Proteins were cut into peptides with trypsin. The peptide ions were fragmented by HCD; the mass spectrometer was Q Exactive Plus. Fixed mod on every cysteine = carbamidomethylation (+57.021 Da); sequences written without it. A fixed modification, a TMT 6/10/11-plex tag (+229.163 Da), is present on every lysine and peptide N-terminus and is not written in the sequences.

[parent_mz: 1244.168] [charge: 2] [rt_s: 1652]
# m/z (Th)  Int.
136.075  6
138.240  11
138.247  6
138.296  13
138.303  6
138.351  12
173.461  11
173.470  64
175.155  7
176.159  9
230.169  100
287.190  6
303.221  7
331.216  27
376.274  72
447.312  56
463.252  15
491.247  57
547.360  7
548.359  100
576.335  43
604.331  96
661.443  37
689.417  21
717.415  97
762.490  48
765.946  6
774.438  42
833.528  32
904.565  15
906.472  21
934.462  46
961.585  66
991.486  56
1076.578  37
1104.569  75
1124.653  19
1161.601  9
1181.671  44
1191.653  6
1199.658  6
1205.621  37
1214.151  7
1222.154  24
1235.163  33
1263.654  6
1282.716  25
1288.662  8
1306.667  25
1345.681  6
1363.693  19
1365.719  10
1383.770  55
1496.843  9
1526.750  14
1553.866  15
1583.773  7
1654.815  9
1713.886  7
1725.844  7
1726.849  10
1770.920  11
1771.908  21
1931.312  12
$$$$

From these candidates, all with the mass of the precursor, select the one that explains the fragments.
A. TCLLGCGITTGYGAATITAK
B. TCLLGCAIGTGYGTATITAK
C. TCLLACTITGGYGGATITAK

A, that is, TCLLGCGITTGYGAATITAK. In terms of matched b and y ions, the counts are 31 for A, 17 for B and 14 for C.

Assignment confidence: very high, 99%
Fragment ions: 136.08 Imm-Y | 230.17 tag ion | 303.22 a(1) | 331.22 b(1) | 376.27 y(1) | 447.31 y(2) | 463.25 a(2) | 491.25 b(2) | 548.36 y(3) | 576.34 a(3) | 604.33 b(3) | 661.44 y(4) | 689.42 a(4) | 717.42 b(4) | 762.49 y(5) | 774.44 b(5) | 833.53 y(6) | 904.57 y(7) | 906.47 a(6) | 934.46 b(6) | 961.59 y(8) | 991.49 b(7) | 1076.58 a(8) | 1104.57 b(8) | 1124.65 y(9) | 1181.67 y(10) | 1205.62 b(9) | 1235.16 prec-H2O++ | 1282.72 y(11) | 1288.66 b(10)-H2O | 1306.67 b(10) | 1345.68 b(11)-H2O | 1363.69 b(11) | 1383.77 y(12) | 1496.84 y(13) | 1526.75 b(12) | 1553.87 y(14) | 1583.77 b(13) | 1654.82 b(14) | 1713.89 y(15) | 1725.84 b(15) | 1726.85 b(15) 13C | 1770.92 y(16) | 1771.91 y(16) 13C